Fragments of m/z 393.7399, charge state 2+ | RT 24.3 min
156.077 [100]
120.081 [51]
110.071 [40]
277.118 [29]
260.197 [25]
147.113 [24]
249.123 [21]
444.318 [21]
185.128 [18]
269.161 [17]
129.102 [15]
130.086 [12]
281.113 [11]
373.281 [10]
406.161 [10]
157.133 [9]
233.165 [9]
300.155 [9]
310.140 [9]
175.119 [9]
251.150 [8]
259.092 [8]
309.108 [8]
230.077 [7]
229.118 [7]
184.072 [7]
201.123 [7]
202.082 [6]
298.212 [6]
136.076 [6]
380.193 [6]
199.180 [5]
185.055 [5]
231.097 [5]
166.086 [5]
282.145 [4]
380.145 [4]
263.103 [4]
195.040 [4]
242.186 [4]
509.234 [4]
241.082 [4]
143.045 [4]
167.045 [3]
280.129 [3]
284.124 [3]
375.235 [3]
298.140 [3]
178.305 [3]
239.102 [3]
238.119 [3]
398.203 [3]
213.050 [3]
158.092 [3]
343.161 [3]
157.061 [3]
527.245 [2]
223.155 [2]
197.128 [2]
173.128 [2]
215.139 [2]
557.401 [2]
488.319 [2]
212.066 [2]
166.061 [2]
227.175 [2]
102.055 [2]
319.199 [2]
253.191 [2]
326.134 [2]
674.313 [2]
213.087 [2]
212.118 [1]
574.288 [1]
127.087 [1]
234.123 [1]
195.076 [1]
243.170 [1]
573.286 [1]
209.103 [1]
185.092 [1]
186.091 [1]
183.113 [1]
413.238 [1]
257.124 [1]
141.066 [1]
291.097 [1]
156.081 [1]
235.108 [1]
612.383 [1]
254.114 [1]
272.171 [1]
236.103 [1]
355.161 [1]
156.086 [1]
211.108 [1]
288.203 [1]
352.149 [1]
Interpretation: NDIALLK
Reliability: 0.90
Other contenders: none found
Modifications: none
Chemical formula: C35H63N9O11
Share of listed intensity explained: 20%
Precursor neutral mass: 785.465 Da
Stretches of unproven order: N1-D2
Interpreted peaks:
129.102 → y1-H2O
130.086 → y1-NH3
147.113 → y1
202.082 → a2
212.066 → b2-H2O
213.050 → b2-NH3
230.077 → b2
242.186 → y2-H2O
243.170 → y2-NH3
260.197 → y2
326.134 → b3-NH3
343.161 → b3
373.281 → y3
444.318 → y4
557.401 → y5

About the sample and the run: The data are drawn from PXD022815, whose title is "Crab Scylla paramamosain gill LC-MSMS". The specimen is from Scylla paramamosain. The proteins underwent trypsin digestion. Spectra were recorded on Orbitrap Fusion Lumos using HCD fragmentation.